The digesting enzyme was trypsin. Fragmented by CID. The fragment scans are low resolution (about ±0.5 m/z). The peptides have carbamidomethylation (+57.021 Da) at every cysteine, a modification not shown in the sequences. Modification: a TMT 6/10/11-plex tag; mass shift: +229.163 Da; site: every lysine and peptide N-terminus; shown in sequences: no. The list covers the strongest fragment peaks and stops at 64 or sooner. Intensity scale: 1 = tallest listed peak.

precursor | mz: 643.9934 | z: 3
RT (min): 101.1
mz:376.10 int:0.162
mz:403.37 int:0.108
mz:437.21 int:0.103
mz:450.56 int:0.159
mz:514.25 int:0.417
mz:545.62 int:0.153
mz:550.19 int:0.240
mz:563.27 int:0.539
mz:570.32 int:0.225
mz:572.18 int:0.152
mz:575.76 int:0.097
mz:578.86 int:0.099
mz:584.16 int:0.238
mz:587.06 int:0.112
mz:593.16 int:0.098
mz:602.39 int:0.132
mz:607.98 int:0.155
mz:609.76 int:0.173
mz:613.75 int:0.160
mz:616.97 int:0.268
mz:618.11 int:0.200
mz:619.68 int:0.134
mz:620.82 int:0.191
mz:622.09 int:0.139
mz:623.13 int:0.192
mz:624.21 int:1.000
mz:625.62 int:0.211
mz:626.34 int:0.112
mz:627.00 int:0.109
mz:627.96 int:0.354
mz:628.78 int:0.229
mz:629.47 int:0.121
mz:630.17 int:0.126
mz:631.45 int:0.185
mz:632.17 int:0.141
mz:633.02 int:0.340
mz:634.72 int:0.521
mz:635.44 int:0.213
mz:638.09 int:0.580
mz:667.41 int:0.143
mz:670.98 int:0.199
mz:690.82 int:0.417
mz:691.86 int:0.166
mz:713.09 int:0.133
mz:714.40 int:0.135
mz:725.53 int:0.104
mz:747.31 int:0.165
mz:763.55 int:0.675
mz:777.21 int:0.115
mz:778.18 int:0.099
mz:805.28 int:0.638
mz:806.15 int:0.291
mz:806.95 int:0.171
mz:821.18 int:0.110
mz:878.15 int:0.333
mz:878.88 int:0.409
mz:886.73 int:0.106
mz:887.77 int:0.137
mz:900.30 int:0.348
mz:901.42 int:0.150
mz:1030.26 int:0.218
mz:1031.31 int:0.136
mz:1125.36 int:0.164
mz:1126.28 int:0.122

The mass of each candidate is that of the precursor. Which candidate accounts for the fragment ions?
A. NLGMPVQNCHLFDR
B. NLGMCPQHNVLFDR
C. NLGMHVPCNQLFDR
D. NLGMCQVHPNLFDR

B = NLGMCPQHNVLFDR.

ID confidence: 0.99
Assignments: 805.28: b5, 638.09: precursor-H2O³⁺, 563.27: y9²⁺, 514.25: b3, 690.82: b10²⁺, 878.88: b13²⁺, 900.30: y7, 806.15: b5 M+1, 550.19: y4, 584.16: b8²⁺, 747.31: b11²⁺, 450.56: y7²⁺, 901.42: y7 M+1, 437.21: y3